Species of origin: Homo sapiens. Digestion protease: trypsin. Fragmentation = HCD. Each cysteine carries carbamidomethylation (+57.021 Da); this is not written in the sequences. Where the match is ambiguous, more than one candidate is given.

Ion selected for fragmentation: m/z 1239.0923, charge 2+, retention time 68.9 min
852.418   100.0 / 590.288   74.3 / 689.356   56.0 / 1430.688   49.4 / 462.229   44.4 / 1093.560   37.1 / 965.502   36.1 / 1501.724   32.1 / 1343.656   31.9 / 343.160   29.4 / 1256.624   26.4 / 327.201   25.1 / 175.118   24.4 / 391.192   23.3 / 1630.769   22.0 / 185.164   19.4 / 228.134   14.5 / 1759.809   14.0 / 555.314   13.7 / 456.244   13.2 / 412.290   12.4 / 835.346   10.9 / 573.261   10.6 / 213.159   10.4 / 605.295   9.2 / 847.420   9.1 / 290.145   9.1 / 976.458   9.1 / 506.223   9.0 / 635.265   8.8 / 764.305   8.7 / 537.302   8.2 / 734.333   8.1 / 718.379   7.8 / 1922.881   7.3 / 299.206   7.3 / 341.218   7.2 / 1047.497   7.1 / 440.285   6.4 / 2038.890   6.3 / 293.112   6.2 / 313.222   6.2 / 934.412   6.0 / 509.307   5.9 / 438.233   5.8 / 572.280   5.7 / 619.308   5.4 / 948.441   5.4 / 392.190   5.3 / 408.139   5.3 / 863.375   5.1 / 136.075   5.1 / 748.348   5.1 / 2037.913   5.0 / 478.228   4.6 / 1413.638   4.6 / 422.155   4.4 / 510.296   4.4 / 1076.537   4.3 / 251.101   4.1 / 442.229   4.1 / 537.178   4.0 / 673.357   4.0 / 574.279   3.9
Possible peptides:
  VIGGLDYEEASSYQIYVQATDR [high]
Molecular formula: C109H165N27O39 | Calculated mass: 2476.1758 Da | Precursor error: -2.3 ppm | Share of listed intensity explained: 85% | Protein match: Protocadherin alpha-C2 (PCDHAC2, Q9Y5I4) | Position in protein: 319-340 | Protein's organism: Homo sapiens | Observed mass: 2476.170 Da
Peak identities:
136.075 immonium Y
175.118 y1
185.164 a2
213.159 b2
228.134 int. VQ
251.101 int. SY
290.145 y2
293.112 int. YE
299.206 a4
327.201 b4
341.218 int. IGGL
343.160 int. GGLD
391.192 y3
408.139 int. DYE
412.290 a5
422.155 int. YEE
440.285 b5
462.229 y4
537.178 int. DYEE
537.302 b6-H2O
555.314 b6
572.280 y5-H2O
573.261 y5-NH3
590.288 y5
689.356 y6
718.379 b7
847.420 b8
852.418 y7
965.502 y8
976.458 b9
1047.497 b10
1076.537 y9-NH3
1093.560 y9
1256.624 y10
1343.656 y11
1430.688 y12
1501.724 y13
1630.769 y14
1759.809 y15
1922.881 y16
2037.913 y17